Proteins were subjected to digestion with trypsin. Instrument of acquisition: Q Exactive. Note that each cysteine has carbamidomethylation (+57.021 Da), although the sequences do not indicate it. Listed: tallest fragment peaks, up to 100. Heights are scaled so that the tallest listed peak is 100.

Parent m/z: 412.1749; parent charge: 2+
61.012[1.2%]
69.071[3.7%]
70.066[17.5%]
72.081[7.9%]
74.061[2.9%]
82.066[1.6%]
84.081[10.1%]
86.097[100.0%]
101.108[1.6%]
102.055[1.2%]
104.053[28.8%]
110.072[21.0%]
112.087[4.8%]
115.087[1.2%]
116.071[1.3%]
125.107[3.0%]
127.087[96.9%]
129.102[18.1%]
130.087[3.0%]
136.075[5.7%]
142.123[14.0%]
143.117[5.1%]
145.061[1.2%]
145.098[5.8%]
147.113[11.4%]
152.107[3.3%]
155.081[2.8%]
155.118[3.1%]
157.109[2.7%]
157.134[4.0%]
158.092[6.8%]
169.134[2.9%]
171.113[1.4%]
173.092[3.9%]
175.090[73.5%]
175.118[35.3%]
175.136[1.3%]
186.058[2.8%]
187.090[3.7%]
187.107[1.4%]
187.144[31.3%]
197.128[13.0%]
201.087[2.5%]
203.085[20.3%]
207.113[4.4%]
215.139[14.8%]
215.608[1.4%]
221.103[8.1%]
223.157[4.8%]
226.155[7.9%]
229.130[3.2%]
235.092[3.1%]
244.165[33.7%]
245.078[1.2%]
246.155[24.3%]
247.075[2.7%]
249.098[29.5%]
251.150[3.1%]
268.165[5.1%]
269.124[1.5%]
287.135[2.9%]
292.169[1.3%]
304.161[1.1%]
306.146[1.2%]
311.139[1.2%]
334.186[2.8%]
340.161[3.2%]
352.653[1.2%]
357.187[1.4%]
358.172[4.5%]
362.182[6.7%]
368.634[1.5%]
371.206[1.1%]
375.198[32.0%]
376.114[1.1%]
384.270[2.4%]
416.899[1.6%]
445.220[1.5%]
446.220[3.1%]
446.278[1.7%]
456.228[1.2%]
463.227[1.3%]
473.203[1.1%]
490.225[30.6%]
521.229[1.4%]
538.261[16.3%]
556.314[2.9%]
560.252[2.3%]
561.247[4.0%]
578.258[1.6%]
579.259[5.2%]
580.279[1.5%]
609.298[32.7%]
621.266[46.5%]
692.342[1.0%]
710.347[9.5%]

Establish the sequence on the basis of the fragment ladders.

The 2+ precursor ion, m/z 412.1749, has neutral mass 822.335 Da.

y series, C-terminal end first, starting from the mass of water plus a proton (19.018):
y1 175.118: +156.100 = R
y2 246.155: +71.037 = A
y3 375.198: +129.043 = E
y4 490.225: +115.027 = D
y5 621.266: +131.041 = M
The whole peptide (MH+) lies 202.08 above the last y ion, matching a gap that could be A + M, or D + S, or T + T

Combined: [202.08 Da]MDEAR. These steps give only the mass of each gap.

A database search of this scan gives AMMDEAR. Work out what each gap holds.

AM accounts for the 202.08 gap (calc. 202.078).
Peptide mass: 822.336 Da (calculated).

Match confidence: 0.99
Fragment matches: 102.055 = immonium E | 104.053 = immonium M | 112.087 = immonium R-NH3 | 157.109 = y1-H2O | 158.092 = y1-NH3 | 175.090 = a2 | 175.118 = y1 | 203.085 = b2 | 229.130 = y2-NH3 | 246.155 = y2 | 311.139 = y5²⁺ | 357.187 = y3-H2O | 358.172 = y3-NH3 | 375.198 = y3 | 376.114 = int(MDE) | 473.203 = y4-NH3 | 490.225 = y4 | 621.266 = y5